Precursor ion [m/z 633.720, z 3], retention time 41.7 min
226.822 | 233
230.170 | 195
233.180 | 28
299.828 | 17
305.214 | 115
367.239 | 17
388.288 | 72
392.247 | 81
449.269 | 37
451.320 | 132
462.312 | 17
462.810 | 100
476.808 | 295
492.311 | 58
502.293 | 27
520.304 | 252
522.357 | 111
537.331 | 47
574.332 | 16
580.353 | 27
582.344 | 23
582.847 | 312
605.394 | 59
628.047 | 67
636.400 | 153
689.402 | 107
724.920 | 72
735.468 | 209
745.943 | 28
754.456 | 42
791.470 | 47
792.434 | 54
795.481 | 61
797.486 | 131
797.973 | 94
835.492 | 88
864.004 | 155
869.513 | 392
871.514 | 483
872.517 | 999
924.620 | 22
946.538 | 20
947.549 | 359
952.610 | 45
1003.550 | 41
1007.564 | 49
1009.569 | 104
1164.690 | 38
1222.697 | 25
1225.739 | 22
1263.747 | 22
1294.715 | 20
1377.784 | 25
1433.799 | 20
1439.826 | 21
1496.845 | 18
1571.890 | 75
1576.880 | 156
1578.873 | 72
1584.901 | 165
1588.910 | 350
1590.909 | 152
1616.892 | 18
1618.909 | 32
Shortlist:
- [TMTpro]-SQK[TMTpro]PDVNAK[TMTpro] [99%]
Backbone bonds with an ion: 7 of 8
Order not fixed by the main ion series: P4-D5
Assigned peaks:
305.21 cleaved tag
392.25 b1
451.32 y1
476.81 b3 2+
492.31 a2
502.29 b2-H2O
520.30 b2
522.36 y2
574.33 b5-NH3 2+
582.85 b5 2+
628.05 p-NH3 3+
636.40 y3
689.40 b7 2+
724.92 b8 2+
735.47 y4
745.94 y8-NH3 2+
754.46 y8 2+
924.62 a3
947.55 y6
952.61 b3
1164.69 b5
1263.75 b6

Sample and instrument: Digest: trypsin. Instrument used: Orbitrap Fusion Lumos.